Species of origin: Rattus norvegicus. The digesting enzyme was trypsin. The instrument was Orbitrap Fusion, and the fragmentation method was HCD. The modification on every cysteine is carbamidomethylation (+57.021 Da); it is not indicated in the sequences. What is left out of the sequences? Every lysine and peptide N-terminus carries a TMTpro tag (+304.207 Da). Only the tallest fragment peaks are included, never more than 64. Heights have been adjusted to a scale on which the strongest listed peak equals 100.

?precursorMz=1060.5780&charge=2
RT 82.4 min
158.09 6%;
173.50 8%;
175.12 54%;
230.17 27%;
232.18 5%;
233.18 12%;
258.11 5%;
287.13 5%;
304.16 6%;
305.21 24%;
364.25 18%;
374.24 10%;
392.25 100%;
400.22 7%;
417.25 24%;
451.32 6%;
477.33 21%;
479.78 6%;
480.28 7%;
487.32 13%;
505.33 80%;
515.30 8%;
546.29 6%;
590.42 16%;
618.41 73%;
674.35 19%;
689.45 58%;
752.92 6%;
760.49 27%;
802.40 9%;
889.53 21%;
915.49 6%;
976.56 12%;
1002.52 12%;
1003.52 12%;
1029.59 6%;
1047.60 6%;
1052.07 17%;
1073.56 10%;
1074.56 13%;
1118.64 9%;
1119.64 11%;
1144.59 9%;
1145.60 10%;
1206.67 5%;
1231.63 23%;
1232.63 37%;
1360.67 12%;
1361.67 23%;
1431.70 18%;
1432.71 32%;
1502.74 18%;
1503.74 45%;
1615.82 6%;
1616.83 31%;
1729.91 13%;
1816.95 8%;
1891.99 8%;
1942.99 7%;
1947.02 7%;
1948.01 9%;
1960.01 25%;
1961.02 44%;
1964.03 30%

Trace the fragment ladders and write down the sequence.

For precursor m/z 1060.5780 and charge 2+: neutral mass 2119.141 Da.

y-ion ladder, read starting at the C-terminus, from H2O plus a proton (19.018):
y1 175.12: +156.10 = R
y2 304.16: +129.04 = E
y3 417.25: +113.09 = L/I
y4 546.29: +129.04 = E
y 674.35: +128.06 = a gap that could be Q, or A + G
y 802.40: +128.05 = Q
y 915.49: +113.09 = L/I
y 1002.52: +87.03 = S
y 1073.56: +71.04 = A
y 1144.59: +71.03 = A
y 1231.63: +87.04 = S
y 1360.67: +129.04 = E
y 1431.70: +71.03 = A
y 1502.74: +71.04 = A
y 1615.82: +113.08 = L/I
Gap from the last y ion to MH+: 504.33 = a gap that could be L/I + S, or T + V, after taking off the terminal +304.21

b series, reading in from the N-terminus, initial value a proton (1.007):
b1 392.25: +391.24 = S with the terminal +304.21
b2 505.33: +113.08 = L/I
b3 618.41: +113.08 = L/I
b4 689.45: +71.04 = A
b5 760.49: +71.04 = A
b6 889.53: +129.04 = E
b7 976.56: +87.03 = S
b8 1047.60: +71.04 = A
b9 1118.64: +71.04 = A

Combined: SLLAAESAASLQ<128.06>ELER. These steps give only the mass of each gap. Each L may be isoleucine.

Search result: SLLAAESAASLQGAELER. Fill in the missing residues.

GA accounts for the 128.06 gap (calc. 128.059).
Whole peptide: calculated 2119.145 Da, measured 2119.141.

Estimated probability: 99%
Matched peaks: {"y_1-NH3": 158.09, "y_1": 175.12, "int(GAE)": 258.11, "y_2-NH3": 287.13, "y_2": 304.16, "whole tag": 305.21, "a_1": 364.25, "b_1": 392.25, "y_3-NH3": 400.22, "y_3": 417.25, "a_2": 477.33, "b_2-H2O": 487.32, "b_2": 505.33, "y_4": 546.29, "a_3": 590.42, "b_3": 618.41, "y_6": 674.35, "b_4": 689.45, "b_5": 760.49, "y_7": 802.40, "b_6": 889.53, "y_8": 915.49, "b_7": 976.56, "y_9": 1002.52, "y_9 iso1": 1003.52, "b_8-H2O": 1029.59, "b_8": 1047.60, "p-NH3^2": 1052.07, "y_10": 1073.56, "y_10 iso1": 1074.56, "b_9": 1118.64, "b_9 iso1": 1119.64, "y_11": 1144.59, "y_11 iso1": 1145.60, "y_12": 1231.63, "y_13": 1360.67, "y_14": 1431.70, "y_15": 1502.74, "y_16": 1615.82}